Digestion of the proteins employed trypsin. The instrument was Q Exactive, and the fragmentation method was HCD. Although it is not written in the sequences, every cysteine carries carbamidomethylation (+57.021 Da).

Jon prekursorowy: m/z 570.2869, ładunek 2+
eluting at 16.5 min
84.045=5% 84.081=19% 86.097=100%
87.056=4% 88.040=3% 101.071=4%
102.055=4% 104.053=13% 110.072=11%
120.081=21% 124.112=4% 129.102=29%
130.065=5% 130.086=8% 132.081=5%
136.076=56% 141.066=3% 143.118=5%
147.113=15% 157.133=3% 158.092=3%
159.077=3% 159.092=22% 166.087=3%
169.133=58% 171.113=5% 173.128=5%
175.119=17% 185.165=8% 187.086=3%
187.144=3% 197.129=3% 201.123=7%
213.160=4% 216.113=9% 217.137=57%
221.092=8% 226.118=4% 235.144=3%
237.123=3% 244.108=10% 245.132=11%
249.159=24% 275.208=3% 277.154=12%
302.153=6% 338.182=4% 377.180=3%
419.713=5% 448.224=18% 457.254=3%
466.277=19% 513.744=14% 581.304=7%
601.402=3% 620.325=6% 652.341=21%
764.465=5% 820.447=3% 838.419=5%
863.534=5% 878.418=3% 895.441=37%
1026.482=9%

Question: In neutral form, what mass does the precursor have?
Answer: Subtract 1.00728 from the m/z and multiply the result by 2: 1138.559 Da.

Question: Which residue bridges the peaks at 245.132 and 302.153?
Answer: The spacing of 57.021 matches glycine (G), whose residue mass is 57.021.

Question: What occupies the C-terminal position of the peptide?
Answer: Arginine [R].

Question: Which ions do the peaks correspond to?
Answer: 84.08 -> immonium K-NH3, 86.10 -> immonium L/I, 88.04 -> immonium D, 104.05 -> immonium M, 136.08 -> immonium Y, 158.09 -> y1-NH3, 159.09 -> immonium W, 175.12 -> y1, 216.11 -> internal-GW-CO, 217.14 -> a2, 244.11 -> internal-GW, 245.13 -> b2, 302.15 -> b3, 338.18 -> y2, 419.71 -> y6²⁺, 448.22 -> y7²⁺, 466.28 -> y3, 513.74 -> y8²⁺, 581.30 -> y4, 652.34 -> y5, 838.42 -> y6, 878.42 -> y7-NH3, 895.44 -> y7, 1026.48 -> y8

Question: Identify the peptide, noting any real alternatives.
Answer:
1. IMGWADKYR 99%

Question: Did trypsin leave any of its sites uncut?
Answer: The enzyme failed to cut after K7, giving a count of 1.